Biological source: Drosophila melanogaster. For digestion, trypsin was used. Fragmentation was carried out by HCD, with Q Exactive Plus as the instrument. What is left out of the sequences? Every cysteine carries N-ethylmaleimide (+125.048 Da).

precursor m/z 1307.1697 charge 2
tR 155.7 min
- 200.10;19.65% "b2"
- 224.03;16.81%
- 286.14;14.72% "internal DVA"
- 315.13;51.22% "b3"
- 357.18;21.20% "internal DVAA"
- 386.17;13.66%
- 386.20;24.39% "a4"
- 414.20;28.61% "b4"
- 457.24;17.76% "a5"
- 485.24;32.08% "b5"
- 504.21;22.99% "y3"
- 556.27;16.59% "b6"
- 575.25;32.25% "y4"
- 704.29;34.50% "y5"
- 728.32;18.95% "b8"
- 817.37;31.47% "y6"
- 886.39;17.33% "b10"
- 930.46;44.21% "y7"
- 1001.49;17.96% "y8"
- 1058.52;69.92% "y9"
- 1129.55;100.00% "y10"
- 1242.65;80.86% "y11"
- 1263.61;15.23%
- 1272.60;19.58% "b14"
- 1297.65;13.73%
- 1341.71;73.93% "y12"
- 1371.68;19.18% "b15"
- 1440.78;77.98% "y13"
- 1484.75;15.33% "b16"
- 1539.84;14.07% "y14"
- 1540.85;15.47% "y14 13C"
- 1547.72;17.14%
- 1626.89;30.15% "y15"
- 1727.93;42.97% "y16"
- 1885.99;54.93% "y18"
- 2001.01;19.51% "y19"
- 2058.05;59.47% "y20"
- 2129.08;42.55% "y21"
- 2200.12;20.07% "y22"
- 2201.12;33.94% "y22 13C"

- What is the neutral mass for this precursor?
  2612.325 Da, found by subtracting 1.00728 from the m/z and multiplying the difference by 2.

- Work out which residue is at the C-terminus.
  It is lysine (K).

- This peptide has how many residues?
  The peptide is 26 residues long.

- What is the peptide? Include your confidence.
    AQDVAAGDGTTSVVVIAGALLEACEK	fairly high, 90%

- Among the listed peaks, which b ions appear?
  b2, b3, b4, b5, b6, b8, b10, b14, b15 and b16.